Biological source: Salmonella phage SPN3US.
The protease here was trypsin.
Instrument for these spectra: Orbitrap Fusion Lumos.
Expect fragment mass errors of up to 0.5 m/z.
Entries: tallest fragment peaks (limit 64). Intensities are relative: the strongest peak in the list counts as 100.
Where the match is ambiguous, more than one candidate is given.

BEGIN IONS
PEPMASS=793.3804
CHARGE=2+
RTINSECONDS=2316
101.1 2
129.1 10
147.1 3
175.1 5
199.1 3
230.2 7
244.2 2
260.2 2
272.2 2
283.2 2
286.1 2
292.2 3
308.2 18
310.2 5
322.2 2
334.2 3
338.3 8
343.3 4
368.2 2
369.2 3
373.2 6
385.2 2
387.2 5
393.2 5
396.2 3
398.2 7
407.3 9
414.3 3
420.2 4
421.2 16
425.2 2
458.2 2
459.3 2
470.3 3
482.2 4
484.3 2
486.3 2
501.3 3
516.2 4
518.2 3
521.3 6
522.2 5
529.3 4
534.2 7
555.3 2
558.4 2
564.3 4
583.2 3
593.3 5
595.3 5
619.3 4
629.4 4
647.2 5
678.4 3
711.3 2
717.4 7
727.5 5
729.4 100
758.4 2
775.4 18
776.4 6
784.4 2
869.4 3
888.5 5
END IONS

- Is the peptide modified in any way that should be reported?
  The answer is no.

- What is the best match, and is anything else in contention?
  KYDYQGNPVTGTDK
Posterior probability: 0.99
Lower-ranked matches: none in contention

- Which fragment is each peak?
  147.1: y(1)
420.2: y(4)
521.3: y(5)
717.4: y(7)
888.5: y(9)
729.4: y(13)²⁺
292.2: b(2)
407.3: b(3)
869.4: b(7)
129.1: y(1)-H2O
244.2: y(2)-H2O
101.1: a(1)

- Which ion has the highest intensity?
  The ion y(13)²⁺ accounts for m/z 729.4: the last 13 residues (YDYQGNPVTGTDK), charge 2+.

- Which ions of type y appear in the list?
  y1, y4, y5, y7, y9 and y13.

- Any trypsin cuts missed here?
  The enzyme failed to cut after K1, giving a count of 1.